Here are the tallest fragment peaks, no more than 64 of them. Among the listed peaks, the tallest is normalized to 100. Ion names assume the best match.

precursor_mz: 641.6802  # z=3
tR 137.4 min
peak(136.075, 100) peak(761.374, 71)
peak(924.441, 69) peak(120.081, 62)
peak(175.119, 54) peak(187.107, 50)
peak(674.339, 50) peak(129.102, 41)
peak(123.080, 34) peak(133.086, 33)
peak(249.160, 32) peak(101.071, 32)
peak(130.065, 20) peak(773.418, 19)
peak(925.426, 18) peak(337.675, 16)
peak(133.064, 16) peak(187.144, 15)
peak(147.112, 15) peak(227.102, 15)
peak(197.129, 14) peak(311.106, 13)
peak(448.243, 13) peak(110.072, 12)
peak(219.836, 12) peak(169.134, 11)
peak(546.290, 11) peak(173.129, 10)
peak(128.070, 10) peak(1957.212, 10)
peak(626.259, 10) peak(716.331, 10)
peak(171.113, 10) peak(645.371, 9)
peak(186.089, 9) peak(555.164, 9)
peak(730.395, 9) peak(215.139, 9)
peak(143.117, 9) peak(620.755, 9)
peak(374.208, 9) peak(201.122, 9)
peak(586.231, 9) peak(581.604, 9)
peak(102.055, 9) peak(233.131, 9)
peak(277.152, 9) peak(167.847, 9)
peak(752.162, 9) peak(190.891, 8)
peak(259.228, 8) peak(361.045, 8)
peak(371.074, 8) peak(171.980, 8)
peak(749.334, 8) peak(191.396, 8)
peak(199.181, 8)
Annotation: 175.119 y_1 +R, 448.243 y_4 +SSV, 674.339 y_6 +PE, 337.675 y_6²⁺, 761.374 y_7 +S, 924.441 y_8 +Y, 374.208 b_3 +M[Oxidation]LL, 546.290 b_5 +TA, 645.371 b_6 +V, 773.418 b_7 +Q, 197.129 b_2-CH4SO, 233.131 a_2, 101.071 imm. Q, 102.055 imm. E, 136.075 imm. Y
Putative peptide: M[Oxidation]LLTAVQLLYSPESSVR
Conf.: very high
Could also be: none in contention
PTMs: oxidation on M1
Chemical formula: C85H143N21O27S
Monoisotopic mass: 1922.0183 Da
Intensity explained: 43%
Bonds covered: 9 of 16
From protein: Nucleolar pre-ribosomal-associated protein 1 (URB1, O60287)
Residues: 1450-1466
Measured neutral mass: 1922.019 Da
Residues the ladder does not order: M1-L3, T4-A5, P12-E13, S14-V16

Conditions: Sample species: Homo sapiens. The sample: strain: primary erythroid progenitor (CFU-E) cells; material: whole cell lysate; clinical group: healthy donor; treatment: unstimulated, growth factor deprived; method: label-free LC-MS/MS, Q Exactive. The peptides result from digestion with trypsin. The experiment used HCD for fragmentation.